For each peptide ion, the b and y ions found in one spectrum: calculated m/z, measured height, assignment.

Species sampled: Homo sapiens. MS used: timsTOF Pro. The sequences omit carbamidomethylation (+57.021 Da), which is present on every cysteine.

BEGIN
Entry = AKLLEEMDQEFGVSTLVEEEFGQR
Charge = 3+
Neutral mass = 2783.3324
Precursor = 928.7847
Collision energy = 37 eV
1490.720; 325 "b13" | 1450.717; 391 "y13" | 1393.696; 416 "y12" | 1391.651; 733 "b12" | 1357.155; 233 "y23²⁺" | 1334.630; 466 "b11"
1305.618; 791 "b23²⁺" | 1294.627; 716 "y11" | 1241.588; 466 "b22²⁺" | 1236.565; 549 "y21²⁺" | 1139.543; 541 "b20²⁺" | 1106.548; 391 "y9"
1075.022; 475 "b19²⁺" | 1058.519; 441 "b9" | 1010.501; 699 "b18²⁺" | 993.464; 325 "y8" | 945.979; 999 "b17²⁺" | 927.947; 766 "y16²⁺"
896.445; 941 "b16²⁺" | 894.395; 682 "y7" | 839.903; 508 "b15²⁺" | 815.433; 391 "b7" | 799.396; 624 "y14²⁺" | 789.379; 974 "b14²⁺"
765.353; 941 "y6" | 696.329; 699 "b12²⁺" | 647.817; 866 "y11²⁺" | 636.310; 616 "y5" | 594.284; 991 "b10²⁺" | 555.350; 466 "b5"
507.267; 441 "y4" | 497.235; 999 "y8²⁺" | 447.701; 849 "y7²⁺" | 426.307; 549 "b4" | 408.220; 216 "b7²⁺" | 360.199; 458 "y3"
END

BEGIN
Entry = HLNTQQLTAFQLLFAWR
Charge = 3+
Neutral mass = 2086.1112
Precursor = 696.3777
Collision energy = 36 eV
1282.654; 459 "b11" | 1252.684; 383 "y10" | 1154.595; 240 "b10" | 1151.636; 164 "y9" | 1080.599; 356 "y8" | 1007.527; 424 "b9"
936.490; 390 "b8" | 933.531; 219 "y7" | 835.442; 534 "b7" | 805.472; 999 "y6" | 722.358; 705 "b6" | 692.388; 794 "y5"
594.299; 472 "b5" | 579.304; 335 "y4" | 577.801; 821 "b10²⁺" | 466.241; 581 "b4" | 432.235; 486 "y3" | 418.225; 787 "b7²⁺"
361.198; 274 "y2"
END

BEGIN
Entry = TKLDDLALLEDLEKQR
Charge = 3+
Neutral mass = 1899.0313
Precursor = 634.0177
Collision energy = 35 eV
1442.785; 53 "y12" | 1214.674; 374 "y10" | 1143.637; 169 "y9" | 1030.553; 321 "y8" | 983.577; 403 "b9" | 917.469; 660 "y7"
870.493; 999 "b8" | 835.952; 958 "y14²⁺" | 788.426; 456 "y6" | 779.410; 485 "y13²⁺" | 757.409; 251 "b7" | 721.896; 573 "y12²⁺"
686.372; 871 "b6" | 673.399; 427 "y5" | 664.383; 602 "y11²⁺" | 607.841; 386 "y10²⁺" | 573.288; 561 "b5" | 572.322; 350 "y9²⁺"
560.315; 882 "y4" | 492.292; 590 "b9²⁺" | 459.238; 134 "y7²⁺" | 431.272; 421 "y3" | 394.717; 53 "y6²⁺" | 343.234; 508 "b3"
280.661; 53 "y4²⁺" | 230.150; 164 "b2"
END

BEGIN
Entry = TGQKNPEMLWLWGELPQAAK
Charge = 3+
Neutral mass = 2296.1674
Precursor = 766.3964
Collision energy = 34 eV
1185.572; 238 "b10" | 1112.610; 500 "y10" | 1040.520; 55 "b18²⁺" | 1006.027; 414 "y17²⁺" | 999.526; 609 "y9" | 999.493; 286 "b9"
892.445; 835 "b15²⁺" | 886.409; 244 "b8" | 884.958; 804 "y15²⁺" | 813.446; 999 "y8" | 756.425; 317 "y7" | 755.368; 353 "b7"
742.871; 591 "b12²⁺" | 706.390; 987 "y12²⁺" | 649.848; 518 "y11²⁺" | 649.832; 366 "b11²⁺" | 627.382; 451 "y6" | 593.290; 835 "b10²⁺"
556.809; 938 "y10²⁺" | 529.273; 682 "b5" | 514.298; 341 "y5" | 500.250; 518 "b9²⁺" | 443.708; 432 "b8²⁺" | 289.187; 475 "y3"
END